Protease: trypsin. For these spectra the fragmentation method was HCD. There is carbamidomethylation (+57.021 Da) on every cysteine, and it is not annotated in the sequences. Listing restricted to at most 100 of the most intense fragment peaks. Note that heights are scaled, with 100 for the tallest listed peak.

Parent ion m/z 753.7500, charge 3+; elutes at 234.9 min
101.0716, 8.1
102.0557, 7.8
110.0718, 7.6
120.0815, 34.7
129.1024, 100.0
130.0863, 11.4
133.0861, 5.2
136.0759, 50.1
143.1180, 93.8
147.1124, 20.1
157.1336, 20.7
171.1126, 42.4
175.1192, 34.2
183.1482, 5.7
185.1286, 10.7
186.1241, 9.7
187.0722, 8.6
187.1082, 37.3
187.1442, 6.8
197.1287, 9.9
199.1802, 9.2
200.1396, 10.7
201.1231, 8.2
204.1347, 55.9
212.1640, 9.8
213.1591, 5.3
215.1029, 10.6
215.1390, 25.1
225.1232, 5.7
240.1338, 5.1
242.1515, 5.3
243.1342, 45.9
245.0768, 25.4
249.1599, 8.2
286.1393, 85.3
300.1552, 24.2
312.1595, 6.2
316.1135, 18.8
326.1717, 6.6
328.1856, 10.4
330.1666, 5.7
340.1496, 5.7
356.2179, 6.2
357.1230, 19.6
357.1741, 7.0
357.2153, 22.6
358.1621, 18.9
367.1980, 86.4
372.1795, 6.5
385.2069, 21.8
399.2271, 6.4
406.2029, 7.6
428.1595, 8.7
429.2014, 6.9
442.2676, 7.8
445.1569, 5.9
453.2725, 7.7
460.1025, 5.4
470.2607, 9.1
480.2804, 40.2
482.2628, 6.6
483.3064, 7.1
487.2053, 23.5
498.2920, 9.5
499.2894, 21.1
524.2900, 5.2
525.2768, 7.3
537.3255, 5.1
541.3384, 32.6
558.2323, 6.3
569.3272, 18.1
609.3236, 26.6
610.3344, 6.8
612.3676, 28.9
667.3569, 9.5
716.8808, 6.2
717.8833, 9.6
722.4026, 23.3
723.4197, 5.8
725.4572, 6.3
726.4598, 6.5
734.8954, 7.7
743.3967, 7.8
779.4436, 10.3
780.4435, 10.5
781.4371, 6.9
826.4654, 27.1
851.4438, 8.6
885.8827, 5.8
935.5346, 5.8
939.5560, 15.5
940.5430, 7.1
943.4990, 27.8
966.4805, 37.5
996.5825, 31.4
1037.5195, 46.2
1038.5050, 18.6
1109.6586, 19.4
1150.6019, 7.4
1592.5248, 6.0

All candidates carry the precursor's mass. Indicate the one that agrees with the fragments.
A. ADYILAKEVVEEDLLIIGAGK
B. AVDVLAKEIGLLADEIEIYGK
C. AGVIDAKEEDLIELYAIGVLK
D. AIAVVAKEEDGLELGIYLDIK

Result: B, AVDVLAKEIGLLADEIEIYGK. The number of matched b and y ions is 4 for A, 19 for B, 1 for C and 2 for D.

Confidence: high, 90%
Fragment matches:
y1-H2O: 129.1024
a2: 143.1180
y3: 367.1980
b3: 286.1393
y2: 204.1347
Imm-Y: 136.0759
y9: 1037.5195
internal EI: 243.1342
b2: 171.1126
y4: 480.2804
y8: 966.4805
y2-NH3: 187.1082
b10: 996.5825
b8: 826.4654
y5: 609.3236
internal DE: 245.0768
internal EI-CO: 215.1390
internal EIG: 300.1552
internal DEIE: 487.2053
y6: 722.4026
a4: 357.2153
b4: 385.2069
internal LA-CO: 157.1336
y1: 147.1124
b11: 1109.6586
internal DEI: 358.1621
internal ADE: 316.1135
b6: 569.3272
b9: 939.5560
y1-NH3: 130.0863
internal LA: 185.1286
internal AK: 200.1396
internal VD: 215.1029
internal DVL: 328.1856
y2-H2O: 186.1241
b5: 498.2920
internal AD: 187.0722
y7: 851.4438
internal LAKE: 442.2676
Imm-E: 102.0557
y10: 1150.6019
internal IEI: 356.2179
internal DEI-H2O: 340.1496
internal EI-H2O: 225.1232
internal VL: 213.1591